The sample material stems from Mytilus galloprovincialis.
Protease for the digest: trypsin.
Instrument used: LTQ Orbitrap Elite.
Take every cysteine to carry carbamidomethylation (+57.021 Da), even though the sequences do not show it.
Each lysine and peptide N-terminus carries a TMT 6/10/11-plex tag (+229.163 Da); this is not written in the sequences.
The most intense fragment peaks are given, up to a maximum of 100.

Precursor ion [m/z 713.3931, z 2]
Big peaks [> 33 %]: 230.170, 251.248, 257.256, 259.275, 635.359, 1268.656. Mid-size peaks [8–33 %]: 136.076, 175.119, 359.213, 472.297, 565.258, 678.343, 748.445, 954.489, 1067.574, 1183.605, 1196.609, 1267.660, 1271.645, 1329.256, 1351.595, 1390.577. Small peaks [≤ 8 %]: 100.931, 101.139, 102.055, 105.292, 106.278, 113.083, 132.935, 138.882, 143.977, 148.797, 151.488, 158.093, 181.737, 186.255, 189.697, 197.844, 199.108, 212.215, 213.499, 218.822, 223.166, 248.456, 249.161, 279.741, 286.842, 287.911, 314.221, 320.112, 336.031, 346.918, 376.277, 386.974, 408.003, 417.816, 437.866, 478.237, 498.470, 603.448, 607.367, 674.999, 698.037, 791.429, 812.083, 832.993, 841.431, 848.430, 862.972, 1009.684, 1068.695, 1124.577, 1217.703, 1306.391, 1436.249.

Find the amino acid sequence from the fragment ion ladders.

A neutral mass of 1424.772 Da follows from the precursor at m/z 713.3931 with charge 2+.

y series from the C-terminal end, starting value H2O + H+ (19.018):
y1 175.119: +156.101 = R
y? 565.258: +390.139 = residues left unassigned
y? 678.343: +113.085 = L/I
y? 791.429: +113.086 = L/I
y? 954.489: +163.060 = Y
y? 1067.574: +113.085 = L/I
MH+ exceeds the last y ion by 358.20, corresponding to E with the terminal +229.16

Here is the b series, read from the N-terminus and starting from a proton (1.007):
b1 359.213: +358.206 = E with the terminal +229.16
b2 472.297: +113.084 = L/I
b3 635.359: +163.062 = Y
b4 748.445: +113.086 = L/I

What the steps support is ELYLL[gap 390.139]R; they leave the rest open. Each L may be isoleucine.

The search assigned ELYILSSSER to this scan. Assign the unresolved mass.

Gap 390.139 -> SSSE (390.139)
The peptide's calculated mass is 1424.771 Da.

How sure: 99%
Peak labels: 635.359 = b3 | 230.170 = cleaved tag | 175.119 = y1 | 1067.574 = y9 | 748.445 = b4 | 359.213 = b1 | 954.489 = y8 | 565.258 = y5 | 472.297 = b2 | 678.343 = y6 | 136.076 = imm Y | 791.429 = y7 | 158.093 = y1-NH3 | 607.367 = a3 | 102.055 = imm E